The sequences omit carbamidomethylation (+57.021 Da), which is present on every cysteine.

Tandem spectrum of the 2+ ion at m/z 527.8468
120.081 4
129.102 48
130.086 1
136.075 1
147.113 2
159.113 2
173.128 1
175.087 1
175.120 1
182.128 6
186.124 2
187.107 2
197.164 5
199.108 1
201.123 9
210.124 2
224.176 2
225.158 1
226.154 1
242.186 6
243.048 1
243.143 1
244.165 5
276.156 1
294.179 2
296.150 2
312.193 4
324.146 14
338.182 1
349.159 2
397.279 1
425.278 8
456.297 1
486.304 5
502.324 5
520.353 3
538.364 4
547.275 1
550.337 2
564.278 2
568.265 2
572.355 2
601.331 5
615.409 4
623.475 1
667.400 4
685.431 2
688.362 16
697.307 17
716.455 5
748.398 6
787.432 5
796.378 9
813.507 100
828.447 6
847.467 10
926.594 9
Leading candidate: KLPTILLEK
Conf.: high, 99%
Theoretical neutral mass: 1053.6798 Da | Error: -0.7 ppm | Intensity explained: 56% | Protein: Transient receptor potential cation channel subfamily A member 1 isoform X1 (LOC113508425, A0A7E5X4C3) | Taxon: Trichoplusia ni | Order taken from the database: none
Peaks accounted for: y1-H2O+ at 129.10, y1-NH3+ at 130.09, y1+ at 147.11, b2-H2O+ at 224.18, b2-NH3+ at 225.16, b2+ at 242.19, y2+ at 276.16, int LPT-H2O at 294.18, int LPT at 312.19, int LPTI at 425.28, y4+ at 502.32, int PTILL at 538.36, y5+ at 615.41, int PTILLE at 667.40, y6+ at 716.46, y7+ at 813.51, y8+ at 926.59

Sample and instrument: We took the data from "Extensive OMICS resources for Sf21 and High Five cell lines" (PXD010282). Organisms in this study: Spodoptera frugiperda and Trichoplusia ni. The sample: strain: High Five; material: cells; extract: tryptic peptides, high pH reversed-phase prefractionated; method: MaxQuant Andromeda peak list, HCD FTMS. Peptides were generated by digestion with trypsin. Processing: isotope clusters collapsed and converted to charge 1; other peaks left as measured.